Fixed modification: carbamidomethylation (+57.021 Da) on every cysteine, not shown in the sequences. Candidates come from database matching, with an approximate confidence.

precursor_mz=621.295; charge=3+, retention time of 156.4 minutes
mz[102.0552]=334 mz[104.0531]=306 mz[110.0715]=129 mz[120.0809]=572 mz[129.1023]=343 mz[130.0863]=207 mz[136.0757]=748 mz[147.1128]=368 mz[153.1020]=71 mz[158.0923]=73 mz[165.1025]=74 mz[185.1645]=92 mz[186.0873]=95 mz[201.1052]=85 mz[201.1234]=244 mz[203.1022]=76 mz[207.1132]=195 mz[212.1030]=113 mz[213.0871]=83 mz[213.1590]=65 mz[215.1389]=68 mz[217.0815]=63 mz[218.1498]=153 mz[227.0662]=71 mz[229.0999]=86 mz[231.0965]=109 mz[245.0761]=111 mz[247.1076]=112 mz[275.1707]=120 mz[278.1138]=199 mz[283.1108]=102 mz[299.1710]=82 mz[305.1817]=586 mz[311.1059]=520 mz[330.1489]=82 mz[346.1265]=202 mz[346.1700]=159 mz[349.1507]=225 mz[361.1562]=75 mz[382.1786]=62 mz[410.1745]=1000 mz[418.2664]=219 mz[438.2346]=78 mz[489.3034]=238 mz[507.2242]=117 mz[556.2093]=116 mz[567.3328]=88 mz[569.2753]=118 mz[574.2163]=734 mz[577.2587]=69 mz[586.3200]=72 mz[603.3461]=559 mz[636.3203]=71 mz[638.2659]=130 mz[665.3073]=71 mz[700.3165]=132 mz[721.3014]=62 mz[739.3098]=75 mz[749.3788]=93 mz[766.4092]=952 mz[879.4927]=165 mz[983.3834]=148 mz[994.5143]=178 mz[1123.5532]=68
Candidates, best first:
  M(+15.99)YVPMTEDIYNAISAK [high]
Modified residues: oxidation on M1
Theoretical neutral mass: 1860.8638 Da
Cleavages seen: 14 of 15
Source protein: Long-chain fatty acid transport protein 2 (SLC27A2, O14975)
Residues: 601-616
Species: Homo sapiens
Neutral mass: 1860.863 Da
Stretches of unproven order: M1-Y2
Annotation: imm(E) 102.0552, imm(M) 104.0531, y1-H2O 129.1023, y1-NH3 130.0863, imm(Y) 136.0757, y1 147.1128, NA-CO internal 158.0923, NA internal 186.0873, PM-CO internal 201.1052, y2-NH3 201.1234, TE-CO internal 203.1022, TE-H2O internal 213.0871, ED-CO internal 217.0815, y2 218.1498, ED-H2O internal 227.0662, PM internal 229.0999, TE internal 231.0965, ED internal 245.0761, b2-CH4SO 247.1076, YN internal 278.1138, a2 283.1108, NAI internal 299.1710, y3 305.1817, b2 311.1059, PMT internal 330.1489, TED internal 346.1265, YNA internal 349.1507, a3 382.1786, b3 410.1745, y4 418.2664, y5 489.3034, b4 507.2242, PMTED internal 574.2163, y6-NH3 586.3200, y6 603.3461, b5 638.2659, b6-H2O 721.3014, b6 739.3098, y7-NH3 749.3788, y7 766.4092, y8 879.4927, b8 983.3834, y9 994.5143, y10 1123.5532

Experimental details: The biological source of the sample is Homo sapiens. Experimental condition: method: Q Exactive, LC-MS/MS. The enzyme used for digestion was trypsin. Ion dissociation was performed by HCD.